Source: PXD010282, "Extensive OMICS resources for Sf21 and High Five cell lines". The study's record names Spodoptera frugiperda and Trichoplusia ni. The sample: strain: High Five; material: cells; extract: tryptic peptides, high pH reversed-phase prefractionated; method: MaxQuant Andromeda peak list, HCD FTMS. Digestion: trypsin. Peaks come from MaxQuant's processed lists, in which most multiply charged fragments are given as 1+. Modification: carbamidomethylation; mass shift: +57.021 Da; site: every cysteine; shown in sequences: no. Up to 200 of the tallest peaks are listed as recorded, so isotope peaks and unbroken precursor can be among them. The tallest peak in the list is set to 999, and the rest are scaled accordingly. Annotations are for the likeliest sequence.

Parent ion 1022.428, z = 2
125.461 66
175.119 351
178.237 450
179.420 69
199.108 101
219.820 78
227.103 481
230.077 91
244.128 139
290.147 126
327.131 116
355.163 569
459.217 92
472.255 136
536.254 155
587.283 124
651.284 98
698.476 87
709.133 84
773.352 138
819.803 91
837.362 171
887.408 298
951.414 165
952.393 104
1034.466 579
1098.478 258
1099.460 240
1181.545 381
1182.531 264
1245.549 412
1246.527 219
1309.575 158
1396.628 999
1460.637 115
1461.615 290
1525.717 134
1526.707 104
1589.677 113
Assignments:
175.119,y1 +R
290.147,y2 +D
536.254,y4 +M(+15.99)V
651.284,y5 +D
837.362,y6 +W
951.414,y7 +N
1098.478,y8 +F
1245.549,y9 +F
1460.637,y11 +SQ
230.077,b2 +ND
327.131,b3 +P
472.255,y4-CH4SO
587.283,y5-CH4SO
887.408,y7-CH4SO
1181.545,y9-CH4SO
355.163,int. PEQ
Interpretation: NDPEQSQFFNWDM(+15.99)VDR - very strong
PTMs: oxidation on M13; Formula: C88H122N24O31S; Calculated monoisotopic mass: 2042.8429 Da; Bond coverage: 11 of 15; Protein: Xaa-Pro dipeptidase (LOC113496035, A0A7E5VRI6); Species: Trichoplusia ni; Neutral mass: 2042.841 Da